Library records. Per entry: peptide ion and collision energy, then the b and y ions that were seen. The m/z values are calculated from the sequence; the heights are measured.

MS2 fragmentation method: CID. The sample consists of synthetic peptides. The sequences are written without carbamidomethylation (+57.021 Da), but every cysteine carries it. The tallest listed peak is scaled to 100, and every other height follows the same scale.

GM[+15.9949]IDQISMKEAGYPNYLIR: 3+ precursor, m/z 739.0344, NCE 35
288.203 / 1 "y2+"
318.148 / 1 "b3+"
388.227 / 6 "y6++"
401.287 / 3 "y3+"
433.175 / 1 "b4+"
469.758 / 5 "y7++"
498.269 / 3 "y8++"
510.746 / 4 "b9++"
533.788 / 2 "y9++"
561.234 / 8 "b5+"
564.350 / 2 "y4+"
575.268 / 22 "b10++"
598.309 / 3 "y10++"
610.786 / 35 "b11++"
639.297 / 46 "b12++"
662.356 / 5 "y11++"
678.393 / 6 "y5+"
720.828 / 100 "b13++"
727.877 / 17 "y12++"
761.350 / 2 "b7+"
769.355 / 5 "b14++"
771.393 / 3 "y13++"
775.446 / 90 "y6+"
826.376 / 1 "b15++"
827.935 / 2 "y14++"
891.964 / 5 "y15++"
892.390 / 5 "b8+"
907.908 / 6 "b16++"
938.509 / 11 "y7+"
949.477 / 2 "y16++"
995.531 / 24 "y8+"
1020.992 / 4 "b18++"
1066.568 / 6 "y9+"
1079.537 / 2 "y18++"
1149.528 / 2 "b10+"
1195.611 / 1 "y10+"
1220.565 / 1 "b11+"
1277.586 / 6 "b12+"
1323.706 / 1 "y11+"
1440.650 / 5 "b13+"
1782.921 / 1 "y15+"

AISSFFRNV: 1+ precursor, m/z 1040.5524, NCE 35
359.193 / 1 "b4+"
388.230 / 3 "y3+"
506.261 / 4 "b5+"
535.299 / 6 "y4+"
653.329 / 7 "b6+"
682.367 / 10 "y5+"
769.399 / 13 "y6+"
809.430 / 100 "b7+"
856.431 / 8 "y7+"
923.473 / 58 "b8+"
969.515 / 3 "y8+"

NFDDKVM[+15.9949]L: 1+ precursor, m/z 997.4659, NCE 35
377.146 / 2 "b3+"
378.206 / 4 "y3+"
492.173 / 22 "b4+"
506.301 / 11 "y4+"
620.267 / 29 "b5+"
621.328 / 27 "y5+"
719.336 / 100 "b6+"
736.355 / 14 "y6+"
866.371 / 61 "b7+"
883.423 / 3 "y7+"

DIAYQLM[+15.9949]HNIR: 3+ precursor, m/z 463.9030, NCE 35
175.119 / 1 "y1+"
229.118 / 8 "b2+"
270.156 / 1 "y4++"
288.203 / 1 "y2+"
300.155 / 2 "b3+"
400.216 / 1 "y6++"
402.246 / 1 "y3+"
539.305 / 1 "y4+"
545.777 / 8 "y8++"
551.753 / 1 "b9++"
581.295 / 100 "y9++"
591.277 / 1 "b5+"
608.295 / 1 "b10++"
637.837 / 1 "y10++"
686.340 / 1 "y5+"
704.361 / 1 "b6+"
799.424 / 1 "y6+"
851.397 / 1 "b7+"
927.483 / 1 "y7+"
988.456 / 1 "b8+"
1102.499 / 1 "b9+"

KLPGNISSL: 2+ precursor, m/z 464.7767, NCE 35
132.102 / 1 "y1+"
198.634 / 1 "b4++"
219.134 / 11 "y2+"
242.186 / 44 "b2+"
255.655 / 1 "b5++"
306.166 / 9 "y3+"
312.197 / 1 "b6++"
339.239 / 1 "b3+"
355.713 / 2 "b7++"
396.261 / 1 "b4+"
399.229 / 7 "b8++"
419.250 / 8 "y4+"
510.303 / 7 "b5+"
533.293 / 1 "y5+"
590.314 / 4 "y6+"
623.388 / 21 "b6+"
687.367 / 100 "y7+"
710.420 / 18 "b7+"
797.452 / 16 "b8+"
800.451 / 1 "y8+"

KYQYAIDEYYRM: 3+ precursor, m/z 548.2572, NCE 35
235.115 / 3 "y3++"
292.147 / 4 "b4++"
292.166 / 4 "b2+"
306.159 / 20 "y2+"
316.647 / 10 "y4++"
327.666 / 14 "b5++"
381.168 / 5 "y5++"
384.208 / 19 "b6++"
420.224 / 18 "b3+"
438.681 / 58 "y6++"
441.721 / 17 "b7++"
469.223 / 95 "y3+"
495.223 / 26 "y7++"
506.243 / 34 "b8++"
583.287 / 12 "b4+"
587.774 / 57 "b9++"
612.274 / 18 "y9++"
632.286 / 65 "y4+"
654.325 / 58 "b5+"
669.306 / 27 "b10++"
676.303 / 7 "y10++"
747.357 / 100 "b11++"
757.835 / 20 "y11++"
761.329 / 21 "y5+"
767.409 / 53 "b6+"
876.356 / 33 "y6+"
882.436 / 15 "b7+"
989.440 / 2 "y7+"
1011.478 / 15 "b8+"
1174.542 / 1 "b9+"

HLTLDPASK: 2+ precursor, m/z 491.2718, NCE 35
147.113 / 1 "y1+"
233.145 / 1 "b4++"
234.145 / 4 "y2+"
251.150 / 30 "b2+"
259.134 / 1 "y5++"
305.182 / 1 "y3+"
339.184 / 1 "b6++"
352.198 / 3 "b3+"
366.200 / 1 "y7++"
374.703 / 1 "b7++"
402.235 / 100 "y4+"
418.219 / 1 "b8++"
422.742 / 1 "y8++"
465.282 / 1 "b4+"
517.262 / 1 "y5+"
580.309 / 83 "b5+"
630.346 / 5 "y6+"
677.362 / 1 "b6+"
731.393 / 44 "y7+"
748.399 / 2 "b7+"
835.431 / 2 "b8+"
844.477 / 9 "y8+"

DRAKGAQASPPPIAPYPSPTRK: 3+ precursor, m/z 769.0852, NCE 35
236.137 / 1 "b4++"
251.161 / 1 "y4++"
264.648 / 1 "b5++"
272.135 / 1 "b2+"
294.677 / 1 "y5++"
300.167 / 1 "b6++"
303.214 / 1 "y2+"
343.172 / 3 "b3+"
343.203 / 3 "y6++"
364.196 / 1 "b7++"
404.262 / 1 "y3+"
424.735 / 2 "y7++"
443.230 / 2 "b9++"
471.267 / 1 "b4+"
473.261 / 7 "y8++"
491.757 / 5 "b10++"
501.314 / 3 "y4+"
508.780 / 5 "y9++"
528.289 / 1 "b5+"
540.283 / 4 "b11++"
588.346 / 5 "y5+"
588.810 / 5 "b12++"
599.326 / 2 "b6+"
613.848 / 6 "y11++"
645.352 / 6 "b13++"
662.375 / 14 "y12++"
680.870 / 27 "b14++"
685.399 / 22 "y6+"
710.901 / 100 "y13++"
727.385 / 4 "b7+"
729.397 / 5 "b15++"
754.417 / 6 "y14++"
789.936 / 1 "y15++"
798.422 / 4 "b8+"
810.928 / 8 "b16++"
848.462 / 3 "y7+"
859.455 / 1 "b17++"
885.454 / 32 "b9+"
889.483 / 1 "y17++"
902.971 / 2 "b18++"
917.994 / 1 "y18++"
945.515 / 47 "y8+"
951.497 / 1 "b19++"
982.506 / 2 "b10+"
1016.552 / 10 "y9+"
1017.560 / 6 "y20++"
1079.559 / 2 "b11+"
1080.071 / 2 "b21++"
1095.611 / 1 "y21++"
1129.636 / 2 "y10+"
1176.612 / 1 "b12+"
1226.689 / 9 "y11+"
1289.696 / 3 "b13+"
1323.742 / 9 "y12+"
1360.733 / 8 "b14+"
1420.795 / 4 "y13+"
1507.827 / 1 "y14+"
1578.864 / 1 "y15+"
1620.849 / 1 "b16+"

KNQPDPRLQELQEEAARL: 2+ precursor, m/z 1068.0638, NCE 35
359.240 / 1 "y3+"
371.204 / 1 "b3+"
430.277 / 3 "y4+"
468.257 / 1 "b4+"
539.294 / 1 "b9++"
559.320 / 3 "y5+"
583.283 / 36 "b5+"
650.349 / 1 "y11++"
660.357 / 1 "b11++"
688.362 / 1 "y6+"
724.386 / 1 "b12++"
728.399 / 1 "y12++"
776.926 / 100 "y13++"
788.908 / 1 "b13++"
816.421 / 1 "y7+"
834.439 / 1 "y14++"
836.437 / 1 "b7+"
853.429 / 1 "b14++"
888.947 / 1 "b15++"
924.466 / 1 "b16++"
929.505 / 5 "y8+"
946.995 / 1 "y16++"
949.521 / 1 "b8+"
1002.516 / 6 "b17++"
1004.016 / 4 "y17++"
1058.548 / 1 "y9+"
1077.580 / 1 "b9+"
1186.606 / 2 "y10+"
1206.623 / 2 "b10+"
1299.690 / 3 "y11+"
1319.707 / 1 "b11+"
1447.765 / 1 "b12+"
1455.791 / 1 "y12+"
1552.844 / 53 "y13+"
1576.808 / 2 "b13+"
1667.871 / 1 "y14+"
1705.850 / 2 "b14+"
1776.887 / 1 "b15+"
1847.925 / 1 "b16+"

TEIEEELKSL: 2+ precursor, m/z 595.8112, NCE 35
219.134 / 56 "y2+"
231.098 / 40 "b2+"
295.181 / 1 "y5++"
344.182 / 14 "b3+"
347.229 / 35 "y3+"
359.703 / 1 "y6++"
424.224 / 1 "y7++"
460.313 / 17 "y4+"
473.224 / 15 "b4+"
480.766 / 14 "y8++"
486.748 / 13 "b8++"
530.264 / 34 "b9++"
545.287 / 1 "y9++"
589.356 / 1 "y5+"
602.267 / 5 "b5+"
718.398 / 27 "y6+"
731.309 / 21 "b6+"
844.393 / 84 "b7+"
847.441 / 42 "y7+"
960.525 / 71 "y8+"
972.488 / 100 "b8+"
1059.520 / 27 "b9+"
1089.567 / 1 "y9+"

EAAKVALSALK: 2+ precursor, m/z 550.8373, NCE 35
201.087 / 4 "b2+"
250.147 / 1 "b5++"
260.197 / 7 "y2+"
266.179 / 1 "y5++"
272.124 / 4 "b3+"
331.234 / 5 "y3+"
342.208 / 1 "b7++"
351.231 / 1 "y7++"
400.219 / 8 "b4+"
415.279 / 15 "y8++"
418.266 / 19 "y4+"
421.243 / 1 "b9++"
450.797 / 33 "y9++"
486.316 / 39 "y10++"
499.287 / 14 "b5+"
531.350 / 17 "y5+"
570.325 / 6 "b6+"
602.387 / 87 "y6+"
683.409 / 10 "b7+"
701.456 / 100 "y7+"
770.441 / 3 "b8+"
829.551 / 19 "y8+"
841.478 / 12 "b9+"
900.588 / 12 "y9+"
954.562 / 19 "b10+"
971.625 / 1 "y10+"